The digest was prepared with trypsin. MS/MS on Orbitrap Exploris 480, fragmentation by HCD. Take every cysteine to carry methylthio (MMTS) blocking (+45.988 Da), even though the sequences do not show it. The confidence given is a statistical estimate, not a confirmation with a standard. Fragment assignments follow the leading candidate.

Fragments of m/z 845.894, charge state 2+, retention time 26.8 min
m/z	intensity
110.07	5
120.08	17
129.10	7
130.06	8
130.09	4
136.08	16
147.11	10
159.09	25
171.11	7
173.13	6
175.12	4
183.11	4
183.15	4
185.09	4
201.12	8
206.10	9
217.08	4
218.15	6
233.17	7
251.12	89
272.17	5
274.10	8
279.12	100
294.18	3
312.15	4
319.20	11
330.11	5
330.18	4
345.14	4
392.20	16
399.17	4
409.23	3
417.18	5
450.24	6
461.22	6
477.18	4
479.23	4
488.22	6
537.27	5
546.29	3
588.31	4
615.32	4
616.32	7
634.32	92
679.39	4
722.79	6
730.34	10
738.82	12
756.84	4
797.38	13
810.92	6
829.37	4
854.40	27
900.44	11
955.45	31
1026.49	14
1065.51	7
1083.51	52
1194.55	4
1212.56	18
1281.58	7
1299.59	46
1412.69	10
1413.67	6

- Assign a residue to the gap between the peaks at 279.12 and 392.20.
  The gap comes to 113.08. The residue that fits is leucine or isoleucine (L/I), residue mass 113.08.

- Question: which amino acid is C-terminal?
  Residue: lysine (K).

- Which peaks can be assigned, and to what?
  120.08: imm. F, 129.10: y1-H2O, 130.09: y1-NH3, 136.08: imm. Y, 147.11: y1, 185.09: int(PS), 201.12: y2-NH3, 217.08: int(SE), 218.15: y2, 251.12: a2, 274.10: int(SEG), 279.12: b2, 319.20: y3, 345.14: int(SEGA), 392.20: b3, 417.18: int(PSMT), 450.24: y4, 461.22: b4-H2O, 479.23: b4, 488.22: int(PSMTA), 537.27: y5, 616.32: y6-H2O, 634.32: y6, 797.38: y7, 854.40: y8, 955.45: y9, 1026.49: y10, 1065.51: y11-H2O, 1083.51: y11, 1194.55: y12-H2O, 1212.56: y12, 1281.58: y13-H2O, 1299.59: y13, 1412.69: y14

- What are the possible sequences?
  1. MFISEGATGYPSMTAK, 0.99